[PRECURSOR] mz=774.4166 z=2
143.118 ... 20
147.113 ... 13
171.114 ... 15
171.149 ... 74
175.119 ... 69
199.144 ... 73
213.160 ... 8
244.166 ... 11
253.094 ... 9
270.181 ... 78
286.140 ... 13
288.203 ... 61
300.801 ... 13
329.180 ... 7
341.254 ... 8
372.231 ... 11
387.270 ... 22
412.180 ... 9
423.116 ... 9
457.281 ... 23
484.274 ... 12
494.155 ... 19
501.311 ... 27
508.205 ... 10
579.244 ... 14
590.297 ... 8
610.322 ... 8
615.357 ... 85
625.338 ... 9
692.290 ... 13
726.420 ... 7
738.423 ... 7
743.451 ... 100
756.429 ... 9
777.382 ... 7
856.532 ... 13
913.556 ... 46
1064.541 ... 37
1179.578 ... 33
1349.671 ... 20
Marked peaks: 175.119 (y1), 288.203 (y2), 387.270 (y3), 501.311 (y4), 615.357 (y5), 743.451 (y6), 856.532 (y7), 913.556 (y8), 457.281 (y8++), 1064.541 (y9), 1179.578 (y10), 590.297 (y10++), 1349.671 (y12), 199.144 (b2), 270.181 (b3), 484.274 (b5), 692.290 (b7), 726.420 (y6-NH3), 171.149 (a2), 143.118 (int(VA-CO)), 171.114 (int(VA)), 213.160 (int(VI)), 286.140 (int(AVD)), 423.116 (int(VDC[Trioxidation]G))
Call: VVAVDC[Trioxidation]GIKNNVIR (0.90)
PTMs: trioxidation on C6; Elemental formula: C64H114N20O22S; Calculated monoisotopic mass: 1546.8137 Da; Mass error: +3.2 ppm; Matched intensity: 84%; Protein match: Carbamoyl-phosphate synthase [ammonia], mitochondrial (Cps1, P07756); Protein positions: 220-233; Protein's organism: Rattus norvegicus; Observed mass: 1546.819 Da; Order taken from the database: none

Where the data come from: Organism of origin: Rattus norvegicus. Recorded for this sample: strain: Sprague-Dawley; material: liver; treatment: none (standard diet alone); dose: 0 mg/kg body weight; medium: standard diet; time: 12 weeks. Peptides were generated by digestion with trypsin. The measurements used Q Exactive as the mass spectrometer and HCD for fragmentation.